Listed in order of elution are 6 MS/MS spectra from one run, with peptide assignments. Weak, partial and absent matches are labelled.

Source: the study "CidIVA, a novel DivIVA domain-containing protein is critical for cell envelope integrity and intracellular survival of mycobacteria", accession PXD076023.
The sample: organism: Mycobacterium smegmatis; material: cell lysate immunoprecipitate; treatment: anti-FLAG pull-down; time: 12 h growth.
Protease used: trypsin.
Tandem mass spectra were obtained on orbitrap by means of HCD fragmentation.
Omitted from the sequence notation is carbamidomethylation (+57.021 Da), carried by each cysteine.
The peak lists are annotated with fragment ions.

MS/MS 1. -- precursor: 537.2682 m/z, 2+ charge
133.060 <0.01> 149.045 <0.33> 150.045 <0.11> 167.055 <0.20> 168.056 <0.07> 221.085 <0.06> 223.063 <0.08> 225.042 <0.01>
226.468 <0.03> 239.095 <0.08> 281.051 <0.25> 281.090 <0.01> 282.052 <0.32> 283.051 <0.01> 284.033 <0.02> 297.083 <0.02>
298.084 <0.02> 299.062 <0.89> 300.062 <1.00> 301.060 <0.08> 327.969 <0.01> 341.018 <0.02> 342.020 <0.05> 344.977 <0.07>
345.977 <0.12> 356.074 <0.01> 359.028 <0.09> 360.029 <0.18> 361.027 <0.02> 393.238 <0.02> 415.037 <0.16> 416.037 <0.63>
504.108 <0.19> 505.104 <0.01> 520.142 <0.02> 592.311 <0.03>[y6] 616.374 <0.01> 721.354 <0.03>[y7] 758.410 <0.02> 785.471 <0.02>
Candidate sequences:
  [Gln->pyro-Glu]-QQIEGSIGMK - tentative, 60%
  other - tentative, 40%

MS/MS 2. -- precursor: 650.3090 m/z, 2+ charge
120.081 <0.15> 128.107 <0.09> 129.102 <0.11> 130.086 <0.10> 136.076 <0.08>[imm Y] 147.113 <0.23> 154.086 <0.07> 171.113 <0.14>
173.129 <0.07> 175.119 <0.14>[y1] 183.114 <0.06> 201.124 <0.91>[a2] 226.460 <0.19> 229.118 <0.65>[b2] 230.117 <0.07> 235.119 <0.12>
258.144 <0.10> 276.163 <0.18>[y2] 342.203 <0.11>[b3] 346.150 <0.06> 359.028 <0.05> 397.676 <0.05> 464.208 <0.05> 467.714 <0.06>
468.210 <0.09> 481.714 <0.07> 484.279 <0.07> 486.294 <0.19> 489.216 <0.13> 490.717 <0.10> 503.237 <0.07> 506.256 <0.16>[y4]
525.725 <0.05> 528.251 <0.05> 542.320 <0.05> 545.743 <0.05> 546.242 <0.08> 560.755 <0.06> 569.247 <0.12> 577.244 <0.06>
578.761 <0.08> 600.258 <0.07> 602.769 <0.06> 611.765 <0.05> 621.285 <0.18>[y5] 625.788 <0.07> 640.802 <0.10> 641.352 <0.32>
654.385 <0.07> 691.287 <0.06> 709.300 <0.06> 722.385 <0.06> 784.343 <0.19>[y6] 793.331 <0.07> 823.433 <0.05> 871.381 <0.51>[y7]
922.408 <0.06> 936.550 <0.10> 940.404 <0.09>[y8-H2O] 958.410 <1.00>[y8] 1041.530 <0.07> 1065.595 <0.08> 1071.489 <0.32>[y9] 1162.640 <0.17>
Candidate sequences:
  DLLSSYDTETR - firm, 99%
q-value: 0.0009

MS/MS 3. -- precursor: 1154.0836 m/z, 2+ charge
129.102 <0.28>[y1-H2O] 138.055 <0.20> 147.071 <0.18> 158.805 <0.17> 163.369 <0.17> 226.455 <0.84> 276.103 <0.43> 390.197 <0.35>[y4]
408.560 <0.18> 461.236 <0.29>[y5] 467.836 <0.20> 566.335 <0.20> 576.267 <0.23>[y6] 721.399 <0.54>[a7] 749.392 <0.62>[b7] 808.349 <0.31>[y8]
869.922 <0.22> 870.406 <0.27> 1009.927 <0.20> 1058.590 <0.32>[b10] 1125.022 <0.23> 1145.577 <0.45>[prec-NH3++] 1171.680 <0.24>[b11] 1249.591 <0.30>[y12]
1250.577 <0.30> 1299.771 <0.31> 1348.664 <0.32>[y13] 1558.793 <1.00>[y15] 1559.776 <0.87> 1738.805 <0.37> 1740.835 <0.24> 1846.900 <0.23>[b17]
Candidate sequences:
  ILAEANHPLVIQAETMDAGADK - good, 90%
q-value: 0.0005

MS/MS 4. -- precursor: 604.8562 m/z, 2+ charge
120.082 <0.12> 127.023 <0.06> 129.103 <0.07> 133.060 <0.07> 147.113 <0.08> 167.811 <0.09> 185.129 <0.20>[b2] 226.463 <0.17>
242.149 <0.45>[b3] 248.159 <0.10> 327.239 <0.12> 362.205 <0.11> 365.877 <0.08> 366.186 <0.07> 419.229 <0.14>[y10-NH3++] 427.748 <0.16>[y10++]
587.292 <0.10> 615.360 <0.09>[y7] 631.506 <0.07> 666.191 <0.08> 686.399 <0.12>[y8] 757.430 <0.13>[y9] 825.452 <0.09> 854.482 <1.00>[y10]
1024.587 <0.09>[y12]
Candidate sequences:
  ALGLPAAGLAAGAR - good, 90%
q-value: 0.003

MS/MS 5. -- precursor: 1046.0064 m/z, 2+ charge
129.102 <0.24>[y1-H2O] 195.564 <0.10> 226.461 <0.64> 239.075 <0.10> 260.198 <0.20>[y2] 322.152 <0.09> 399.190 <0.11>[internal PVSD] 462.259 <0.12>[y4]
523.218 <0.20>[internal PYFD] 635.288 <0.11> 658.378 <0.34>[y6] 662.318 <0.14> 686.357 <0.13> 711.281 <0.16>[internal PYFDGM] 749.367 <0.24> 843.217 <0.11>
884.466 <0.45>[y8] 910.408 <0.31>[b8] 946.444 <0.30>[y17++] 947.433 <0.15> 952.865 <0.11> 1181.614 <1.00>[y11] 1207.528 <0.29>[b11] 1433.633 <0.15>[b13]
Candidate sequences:
  KAPYFDGMPAEPEPVSDIK - good, 90%
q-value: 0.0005

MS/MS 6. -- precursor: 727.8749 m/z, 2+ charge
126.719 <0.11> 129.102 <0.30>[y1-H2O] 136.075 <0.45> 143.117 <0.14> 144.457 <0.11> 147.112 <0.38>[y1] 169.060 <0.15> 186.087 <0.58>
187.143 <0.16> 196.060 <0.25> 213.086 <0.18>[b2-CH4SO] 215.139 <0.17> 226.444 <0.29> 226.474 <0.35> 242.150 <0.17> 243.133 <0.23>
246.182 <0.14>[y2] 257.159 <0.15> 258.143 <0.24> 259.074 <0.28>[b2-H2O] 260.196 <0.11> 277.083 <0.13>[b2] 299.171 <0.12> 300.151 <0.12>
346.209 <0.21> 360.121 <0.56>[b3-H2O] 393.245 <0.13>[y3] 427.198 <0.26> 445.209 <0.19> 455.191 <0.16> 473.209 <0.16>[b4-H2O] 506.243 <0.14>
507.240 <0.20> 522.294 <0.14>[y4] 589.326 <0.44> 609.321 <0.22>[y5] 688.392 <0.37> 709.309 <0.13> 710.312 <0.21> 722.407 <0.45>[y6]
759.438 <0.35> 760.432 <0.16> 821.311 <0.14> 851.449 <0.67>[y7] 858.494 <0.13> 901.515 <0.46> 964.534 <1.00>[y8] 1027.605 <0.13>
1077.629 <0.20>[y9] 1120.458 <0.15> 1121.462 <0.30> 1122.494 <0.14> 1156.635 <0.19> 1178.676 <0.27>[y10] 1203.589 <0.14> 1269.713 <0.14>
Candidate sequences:
  EM[Oxidation]TLLELSEFVK - firm, 99%
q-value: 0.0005